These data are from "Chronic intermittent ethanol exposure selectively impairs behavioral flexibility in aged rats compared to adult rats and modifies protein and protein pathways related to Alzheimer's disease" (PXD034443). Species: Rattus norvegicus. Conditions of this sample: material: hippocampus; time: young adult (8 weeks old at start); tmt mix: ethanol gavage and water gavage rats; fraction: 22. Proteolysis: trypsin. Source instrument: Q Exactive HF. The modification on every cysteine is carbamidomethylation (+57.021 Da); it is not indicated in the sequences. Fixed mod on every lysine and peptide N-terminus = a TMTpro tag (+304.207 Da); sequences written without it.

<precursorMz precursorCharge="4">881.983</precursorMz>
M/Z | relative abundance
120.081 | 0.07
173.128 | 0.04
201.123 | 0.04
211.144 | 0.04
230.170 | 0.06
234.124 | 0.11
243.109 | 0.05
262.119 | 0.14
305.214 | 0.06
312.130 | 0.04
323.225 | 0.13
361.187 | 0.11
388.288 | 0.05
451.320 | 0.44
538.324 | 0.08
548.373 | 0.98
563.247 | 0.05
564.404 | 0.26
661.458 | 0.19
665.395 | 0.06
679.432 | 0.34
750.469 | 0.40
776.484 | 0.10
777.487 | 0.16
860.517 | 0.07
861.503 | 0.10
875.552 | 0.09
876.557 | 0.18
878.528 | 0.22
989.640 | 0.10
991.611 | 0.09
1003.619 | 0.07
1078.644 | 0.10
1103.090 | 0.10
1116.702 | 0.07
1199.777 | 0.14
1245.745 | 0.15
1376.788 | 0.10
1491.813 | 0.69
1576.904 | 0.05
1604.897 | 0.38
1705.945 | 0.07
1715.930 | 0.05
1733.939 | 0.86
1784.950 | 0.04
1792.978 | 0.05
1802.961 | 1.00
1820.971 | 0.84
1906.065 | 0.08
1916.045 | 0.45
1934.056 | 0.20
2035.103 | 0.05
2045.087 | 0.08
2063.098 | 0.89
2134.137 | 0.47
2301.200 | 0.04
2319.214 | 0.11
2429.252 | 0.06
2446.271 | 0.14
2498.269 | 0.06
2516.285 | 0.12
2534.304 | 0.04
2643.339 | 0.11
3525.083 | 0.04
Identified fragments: 451.32 y1 | 564.40 y2 | 679.43 y3 | 750.47 y4 | 878.53 y5 | 991.61 y6 | 1078.64 y7 | 1003.62 b3 | 1116.70 b4 | 1245.75 b5 | 1376.79 b6 | 1491.81 b7 | 1604.90 b8 | 1733.94 b9 | 1820.97 b10 | 1934.06 b11 | 2063.10 b12 | 2134.14 b13 | 1103.09 b14++ | 2319.21 b15 | 2534.30 b17 | 860.52 y5-H2O | 861.50 y5-NH3 | 1715.93 b9-H2O | 1802.96 b10-H2O | 1916.05 b11-H2O | 2045.09 b12-H2O | 2301.20 b15-H2O | 2429.25 b16-H2O | 2516.29 b17-H2O | 1576.90 a8 | 1705.95 a9 | 1792.98 a10 | 1906.07 a11 | 2035.10 a12 | 173.13 int SL-CO | 201.12 int SL | 243.11 int NQ | 305.21 cleaved tag
Possible identities:
1. KHELEMDLESLEAANQSLQADLK | confident, 99%
PTMs: only the fixed ones | Intensity explained: 74% | Bond coverage: 20 of 22 | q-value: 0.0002 | Neutral mass: 3523.903 Da | Order not shown by the fragments: K1-E3